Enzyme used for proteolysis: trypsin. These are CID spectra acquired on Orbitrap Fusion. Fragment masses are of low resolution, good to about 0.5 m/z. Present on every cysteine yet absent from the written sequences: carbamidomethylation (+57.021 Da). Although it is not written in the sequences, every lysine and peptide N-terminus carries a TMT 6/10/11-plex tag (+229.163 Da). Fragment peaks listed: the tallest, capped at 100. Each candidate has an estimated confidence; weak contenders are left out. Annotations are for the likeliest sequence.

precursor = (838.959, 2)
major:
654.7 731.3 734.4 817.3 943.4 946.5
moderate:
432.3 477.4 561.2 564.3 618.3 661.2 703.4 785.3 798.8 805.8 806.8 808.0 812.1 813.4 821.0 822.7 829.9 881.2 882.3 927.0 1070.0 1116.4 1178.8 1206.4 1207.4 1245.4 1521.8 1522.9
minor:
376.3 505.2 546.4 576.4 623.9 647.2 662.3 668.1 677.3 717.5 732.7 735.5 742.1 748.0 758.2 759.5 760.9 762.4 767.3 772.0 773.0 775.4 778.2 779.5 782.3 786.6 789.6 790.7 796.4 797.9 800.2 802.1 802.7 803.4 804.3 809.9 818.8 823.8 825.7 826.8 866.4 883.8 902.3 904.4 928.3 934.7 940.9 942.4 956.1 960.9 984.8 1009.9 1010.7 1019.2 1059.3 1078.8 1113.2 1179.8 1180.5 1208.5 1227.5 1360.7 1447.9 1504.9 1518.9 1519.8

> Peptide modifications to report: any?
Nope.

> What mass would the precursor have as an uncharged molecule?
Subtract 1.00728 from the m/z and multiply the result by 2: 1675.903 Da.

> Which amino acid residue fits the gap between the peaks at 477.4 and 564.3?
Spacing 86.9 -> serine (S), residue mass 87.0.

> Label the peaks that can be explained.
  376.3 y1 +K
  477.4 y2 +T
  564.3 y3 +S
  734.4 y5 +GL
  946.5 y7 +PD
  1360.7 y11
  432.3 b2 +SD
  561.2 b3 +E
  618.3 b4 +G
  731.3 b5 +L
  943.4 b7 +PD
  703.4 a5
  829.9 prec-H2O++
  735.5 y5 iso1

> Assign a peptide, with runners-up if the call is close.
SDEGLPDGLSTK (almost certain)

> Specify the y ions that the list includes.
y1, y2, y3, y5, y7 and y11.

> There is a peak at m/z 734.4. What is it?
m/z 734.4 is assigned as y5, that is, the last 5 residues (GLSTK), charge 1+.

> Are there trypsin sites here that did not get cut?
None.

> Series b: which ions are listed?
b2, b3, b4, b5 and b7.